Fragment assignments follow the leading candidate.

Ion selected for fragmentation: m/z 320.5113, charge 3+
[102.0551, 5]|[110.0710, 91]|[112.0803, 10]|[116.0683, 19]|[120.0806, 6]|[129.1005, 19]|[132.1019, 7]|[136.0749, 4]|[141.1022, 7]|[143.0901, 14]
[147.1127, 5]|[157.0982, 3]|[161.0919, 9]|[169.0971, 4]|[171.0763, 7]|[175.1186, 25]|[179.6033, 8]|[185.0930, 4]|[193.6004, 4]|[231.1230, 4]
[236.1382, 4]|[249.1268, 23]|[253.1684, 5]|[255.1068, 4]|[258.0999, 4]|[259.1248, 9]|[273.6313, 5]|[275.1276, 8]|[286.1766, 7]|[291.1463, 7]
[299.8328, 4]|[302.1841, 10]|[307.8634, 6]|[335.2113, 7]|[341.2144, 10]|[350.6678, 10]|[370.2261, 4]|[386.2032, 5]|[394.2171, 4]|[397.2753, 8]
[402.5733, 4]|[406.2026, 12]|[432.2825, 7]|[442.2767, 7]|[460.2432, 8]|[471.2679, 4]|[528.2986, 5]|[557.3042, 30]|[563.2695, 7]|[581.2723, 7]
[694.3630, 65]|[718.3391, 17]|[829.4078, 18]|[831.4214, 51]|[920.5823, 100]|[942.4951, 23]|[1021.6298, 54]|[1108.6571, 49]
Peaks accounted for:
y1+	132.1019
y3+	286.1766
y4+	442.2767
y5+	557.3042
y6+	694.3630
y7+	831.4214
b6++	386.2032
b3-NH3++	193.6004
b7-NH3++	406.2026
imm H	110.0710
Proposed peptide: KHHDRPGL 0.99
Modified residues: none; Chemical formula: C41H66N16O11; Calculated monoisotopic mass: 958.5097 Da; Mass error: +2.5 ppm; Matched intensity: 32%; Backbone bonds with an ion: 7 of 7; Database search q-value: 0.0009; Precursor neutral mass: 958.512 Da; Cleavage: one end was not made by the enzyme; Residues whose order the peaks leave open: none

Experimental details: Digestion was done with trypsin.